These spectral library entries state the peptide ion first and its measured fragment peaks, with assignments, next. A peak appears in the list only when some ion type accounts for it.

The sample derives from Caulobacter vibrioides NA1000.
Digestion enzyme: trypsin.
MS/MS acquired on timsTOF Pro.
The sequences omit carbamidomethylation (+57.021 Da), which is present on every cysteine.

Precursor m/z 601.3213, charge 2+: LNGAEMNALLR
211.109 5 b2-NH3
228.134 6 b2
285.154 25 b3
288.202 14 y2
339.164 13 b4-NH3
356.197 10 b4
401.284 12 y3
450.241 5 y8-H2O²⁺
467.222 5 b5-H2O
472.323 21 y4
485.235 11 b5
535.772 5 y10-H2O²⁺
536.268 5 y10-NH3²⁺
586.367 61 y5
592.316 15 precursor-H2O²⁺
717.409 87 y6
784.327 4 b8-NH3
828.442 10 y7-H2O
846.453 100 y7
917.486 26 y8
956.503 6 y9-H2O
974.508 78 y9
1071.519 12 y10-NH3
1088.553 21 y10
1201.638 20 precursor
ID confidence: 99%